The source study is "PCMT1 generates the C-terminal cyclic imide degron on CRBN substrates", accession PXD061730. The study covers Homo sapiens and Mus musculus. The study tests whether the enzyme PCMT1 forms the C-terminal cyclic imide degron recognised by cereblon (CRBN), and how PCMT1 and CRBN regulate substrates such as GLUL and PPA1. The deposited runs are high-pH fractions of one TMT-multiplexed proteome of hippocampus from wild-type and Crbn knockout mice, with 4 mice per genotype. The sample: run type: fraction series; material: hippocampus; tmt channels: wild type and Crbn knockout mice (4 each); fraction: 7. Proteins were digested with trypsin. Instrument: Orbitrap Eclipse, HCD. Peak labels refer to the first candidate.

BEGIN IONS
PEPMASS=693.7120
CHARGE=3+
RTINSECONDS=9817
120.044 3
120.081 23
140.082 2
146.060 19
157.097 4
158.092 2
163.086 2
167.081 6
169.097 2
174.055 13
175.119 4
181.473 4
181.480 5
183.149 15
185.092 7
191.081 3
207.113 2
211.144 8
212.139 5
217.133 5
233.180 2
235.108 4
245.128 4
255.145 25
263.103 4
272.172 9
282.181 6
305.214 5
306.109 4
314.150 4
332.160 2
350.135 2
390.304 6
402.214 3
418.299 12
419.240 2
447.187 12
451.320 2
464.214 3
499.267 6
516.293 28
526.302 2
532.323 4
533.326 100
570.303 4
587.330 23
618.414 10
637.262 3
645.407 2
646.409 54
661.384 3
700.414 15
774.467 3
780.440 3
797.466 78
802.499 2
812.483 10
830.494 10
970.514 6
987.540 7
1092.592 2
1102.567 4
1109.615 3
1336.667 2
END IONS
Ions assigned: 533.326 (b2); 797.466 (y7); 646.409 (b3); 516.293 (y4); 255.145 (y2-17); 120.081 (imm F); 587.330 (y5); 700.414 (y6); 183.149 (int(IP-28)); 418.299 (b1); 447.187 (int(PSFD)); 618.414 (a3); 812.483 (b5-18); 830.494 (b5); 272.172 (y2); 211.144 (int(IP)); 185.092 (int(PS)); 987.540 (y8); 499.267 (y4-17); 282.181 (int(PIA)); 167.081 (int(PS-18)); 970.514 (y8-17); 390.304 (a1); 217.133 (int(PF-28)); 305.214 (cleaved tag); 245.128 (int(PF)); 235.108 (int(SF)); 306.109 (int(DW(kyn))); 263.103 (int(FD)); 175.119 (y1); 1102.567 (y9); 157.097 (int(PS-28)); 314.150 (int(PSF-18)); 570.303 (y5-17); 780.440 (y7-17); 637.262 (int(PSFDW(kyn))); 402.214 (y3-17); 1092.592 (b7); 526.302 (int(PIAPF)); 350.135 (int(SFD)); 207.113 (int(SF-28)); 419.240 (y3); 169.097 (int(AP)); 1336.667 (y11); 332.160 (int(PSF)); 158.092 (y1-17); 802.499 (a5)
Best hit: (tmtpro)-IDIPSFDW(kyn)PIAPFPR
Estimated confidence: 90%
PTMs: a TMTpro tag on the N-terminus and oxidation to kynurenine on W8
Calculated monoisotopic mass: 2078.1162 Da
Precursor error: -1.0 ppm
Intensity explained: 88%
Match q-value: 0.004
Observed mass: 2078.114 Da